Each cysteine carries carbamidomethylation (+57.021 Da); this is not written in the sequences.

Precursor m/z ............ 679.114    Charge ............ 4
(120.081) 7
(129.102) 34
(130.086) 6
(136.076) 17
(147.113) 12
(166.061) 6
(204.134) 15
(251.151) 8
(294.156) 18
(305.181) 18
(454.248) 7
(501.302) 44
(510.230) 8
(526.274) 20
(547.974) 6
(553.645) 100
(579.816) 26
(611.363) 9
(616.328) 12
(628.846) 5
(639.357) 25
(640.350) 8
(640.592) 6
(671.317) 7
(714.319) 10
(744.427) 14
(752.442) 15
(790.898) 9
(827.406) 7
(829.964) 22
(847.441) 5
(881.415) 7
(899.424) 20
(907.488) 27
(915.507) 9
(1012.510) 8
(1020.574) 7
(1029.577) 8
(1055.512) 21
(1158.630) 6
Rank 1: (+43.01)-IHTDFGIIDPRSGQILYKDPVTGK (prob. 0.85); else another sequence or form (prob. 0.15)
Mods: carbamylation on the N-terminus | Monoisotopic mass: 2712.4235 Da | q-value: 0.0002 | Species: Trichoplusia ni
Annotation:
120.081: immonium F
129.102: a(1)
130.086: y(1)-NH3
136.076: immonium Y
147.113: y(1)
204.134: y(2)
294.156: b(2)
305.181: y(3)
454.248: y(8)(2+)
501.302: y(5)
510.230: b(4)
526.274: int. PRSGQ
553.645: y(15)(3+)
616.328: y(6)
639.357: int. PRSGQI
714.319: b(6)
744.427: y(7)
790.898: b(14)(2+)
827.406: b(7)
829.964: y(15)(2+)
847.441: b(15)(2+)
907.488: y(8)
1020.574: y(9)
1055.512: b(9)

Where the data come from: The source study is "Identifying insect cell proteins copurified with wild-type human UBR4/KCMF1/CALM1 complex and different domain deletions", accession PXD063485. Origin (species): Trichoplusia ni. Sample details: strain: High Five cells; material: purified recombinant human UBR4/KCMF1/CALM1 complex with copurified insect proteins; extract: HisTrap affinity and size-exclusion purification. Proteolytic enzyme: trypsin. The mass spectrometer used was Orbitrap Exploris 480, with HCD as the fragmentation method.